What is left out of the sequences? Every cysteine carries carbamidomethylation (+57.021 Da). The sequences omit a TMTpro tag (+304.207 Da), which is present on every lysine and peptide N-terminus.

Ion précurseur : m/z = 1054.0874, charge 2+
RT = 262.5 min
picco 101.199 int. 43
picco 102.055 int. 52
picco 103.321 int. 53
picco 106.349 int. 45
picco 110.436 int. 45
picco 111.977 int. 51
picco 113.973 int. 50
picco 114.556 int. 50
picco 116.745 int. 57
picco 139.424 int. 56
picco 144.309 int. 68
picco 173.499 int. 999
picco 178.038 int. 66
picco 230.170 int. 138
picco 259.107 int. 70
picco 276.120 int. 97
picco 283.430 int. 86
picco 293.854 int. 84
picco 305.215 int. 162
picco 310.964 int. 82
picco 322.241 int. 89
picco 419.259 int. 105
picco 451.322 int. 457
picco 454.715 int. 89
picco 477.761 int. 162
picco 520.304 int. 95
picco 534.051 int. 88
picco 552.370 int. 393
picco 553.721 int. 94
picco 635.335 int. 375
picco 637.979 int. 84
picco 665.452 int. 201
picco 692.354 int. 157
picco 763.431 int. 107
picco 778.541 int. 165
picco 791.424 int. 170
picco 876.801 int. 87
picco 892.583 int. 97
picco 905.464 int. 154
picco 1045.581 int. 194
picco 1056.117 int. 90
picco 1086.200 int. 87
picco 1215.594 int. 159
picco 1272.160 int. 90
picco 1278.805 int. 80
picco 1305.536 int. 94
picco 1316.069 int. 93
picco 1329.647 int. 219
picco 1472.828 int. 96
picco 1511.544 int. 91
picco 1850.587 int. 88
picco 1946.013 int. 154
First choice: NTDGVNFYNILTK (prob. 99%)
Modified residues: only the fixed ones
Formula: C83[13C]14H153N19[15N]4O28
Monoisotopic mass: 2106.1607 Da
Precursor mass error: -0.2 ppm
Matched intensity: 47%
Source protein: Retinoid-inducible serine carboxypeptidase (Scpep1, Q920A5)
Protein positions: 263-275
Interpreted peaks:
305.215 → whole tag
419.259 → b1
451.322 → y1
520.304 → b2
552.370 → y2
635.335 → b3
665.452 → y3
692.354 → b4
763.431 → a5
778.541 → y4
791.424 → b5
892.583 → y5
905.464 → b6
1045.581 → prec-NH3²⁺
1215.594 → b8
1329.647 → b9
1472.828 → y10

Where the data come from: The specimen is from Mus musculus. Protein cleavage by trypsin. Precursors were fragmented using HCD; instrument: Orbitrap Fusion.